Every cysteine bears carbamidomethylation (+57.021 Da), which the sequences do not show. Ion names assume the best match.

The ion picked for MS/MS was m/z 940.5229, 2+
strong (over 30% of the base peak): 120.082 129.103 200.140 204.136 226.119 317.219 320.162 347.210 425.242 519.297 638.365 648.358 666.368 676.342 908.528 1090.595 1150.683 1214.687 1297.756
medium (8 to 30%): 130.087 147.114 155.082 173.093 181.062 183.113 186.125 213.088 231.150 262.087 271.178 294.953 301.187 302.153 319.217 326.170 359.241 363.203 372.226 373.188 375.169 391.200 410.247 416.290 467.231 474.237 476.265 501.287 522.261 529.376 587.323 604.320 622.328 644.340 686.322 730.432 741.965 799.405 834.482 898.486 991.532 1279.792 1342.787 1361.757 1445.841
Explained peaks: 120.08 -> immonium F, 129.10 -> y1-H2O, 130.09 -> y1-NH3, 147.11 -> y1, 155.08 -> internal AT-H2O, 173.09 -> internal AT, 183.11 -> b2-NH3, 186.13 -> y2-H2O, 200.14 -> b2, 204.14 -> y2, 213.09 -> internal PD, 262.09 -> internal NM[+15.9949], 301.19 -> b3, 302.15 -> internal TAF-H2O, 317.22 -> y3, 320.16 -> internal TAF, 326.17 -> internal PDL, 372.23 -> b4, 375.17 -> internal NM[+15.9949]L, 391.20 -> internal ATAF, 416.29 -> y4, 425.24 -> internal PDLV, 467.23 -> internal TAFF, 501.29 -> b5-H2O, 519.30 -> b5, 529.38 -> y5, 638.37 -> a6, 648.36 -> b6-H2O, 666.37 -> b6, 676.34 -> b12++, 686.32 -> internal PDLVNM[+15.9949], 908.53 -> precursor-CH4SO++, 991.53 -> b9, 1090.60 -> b10, 1150.68 -> y11-CH4SO, 1214.69 -> y11, 1297.76 -> y12-CH4SO, 1361.76 -> y12
Candidates, best first:
1. KATAFFPDLVNM[+15.9949]LVLGK [99%]
PTMs: oxidation on M12; Elemental formula: C88H142N20O23S; Mass error: +1.9 ppm; Matched intensity: 77%; Bonds covered: 12 of 16; From protein: Protein-arginine deiminase type-3 (PADI3, Q9ULW8); Residues: 579-595; Species: Homo sapiens

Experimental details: Derived from Homo sapiens. The peptides result from digestion with trypsin. The method of fragmentation was HCD.